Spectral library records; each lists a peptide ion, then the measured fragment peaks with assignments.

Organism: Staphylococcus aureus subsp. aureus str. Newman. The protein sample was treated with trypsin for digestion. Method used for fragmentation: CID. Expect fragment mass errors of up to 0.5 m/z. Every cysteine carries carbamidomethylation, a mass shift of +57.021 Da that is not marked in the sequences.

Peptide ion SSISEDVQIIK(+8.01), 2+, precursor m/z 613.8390
268.16|8 y2
270.17|17 b3-H2O
288.11|5 b3
355.07|6
357.25|9 b4-H2O
375.27|7 b4
381.32|10 y3
430.11|5
468.17|6
475.88|11
486.35|6 b5-H2O
500.32|11
505.52|10
508.62|6
509.38|19 y4
517.74|14
526.77|61 y9++
553.37|8
555.47|5
557.45|6
562.58|6
569.36|7
570.46|7 y10++
578.14|5
579.26|6
581.61|6
585.42|10
592.77|5
594.54|6
595.65|33
596.35|12
597.36|6
599.03|7
601.27|9 b6-H2O
602.30|7
604.69|52 prec-H2O++
605.40|7
653.07|8
682.58|6
700.35|6 b7-H2O
713.53|7
714.52|5
715.59|12
716.54|6
718.44|10 b7
722.73|6
723.52|39 y6
726.40|6
730.89|8
778.05|7
797.47|11
828.54|7 b8-H2O
846.52|6 b8
851.55|6
852.58|34 y7
938.78|15
939.73|100 y8
941.60|7 b9-H2O
959.55|17 b9
983.49|14
1002.76|8
1052.69|16 y9
1054.58|14 b10-H2O
1072.57|29 b10
Certainty: 0.99

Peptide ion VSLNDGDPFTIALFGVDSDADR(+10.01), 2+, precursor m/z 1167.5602
371.30|6 y3
567.32|6
573.34|21 y5
666.33|5
683.49|6 b7-H2O
687.38|5
688.32|28 y6
689.18|7 y6 M+1
701.35|25 b7
702.43|6 b7 M+1
787.40|9 y7
844.49|92 y8
845.57|20 y8 M+1
860.55|7
911.54|8
919.05|5
945.48|12 b9
987.48|9
990.61|9
991.49|73 y9
992.52|23 y9 M+1
1011.65|11
1018.21|10 y19++
1025.45|11
1028.59|8 b10-H2O
1046.74|12 b10
1074.69|16 y20++
1104.61|66 y10
1105.67|14 y10 M+1
1118.04|6 y21++
1123.64|5
1124.75|8
1125.65|7
1132.82|7
1139.84|9
1141.59|30 b11-H2O
1142.75|15 b11-H2O M+1
1175.68|11 y11
1176.76|10 y11 M+1
1212.90|8
1230.79|15 b12
1288.85|28 y12
1289.80|26 y12 M+1
1325.77|19 b13-H2O
1326.62|6 b13-H2O M+1
1343.81|15 b13
1344.69|8 b13 M+1
1389.81|38 y13
1390.80|12 y13 M+1
1452.38|6
1472.85|5 b14-H2O
1474.02|8
1474.90|6
1490.92|19 b14
1491.90|8 b14 M+1
1529.87|7 b15-H2O
1536.87|8 y14
1616.07|10
1618.90|6 a16
1633.90|100 y15
1635.02|57 y15 M+1
1646.89|8 b16
1806.11|7 y17
1806.91|7
Certainty: 0.99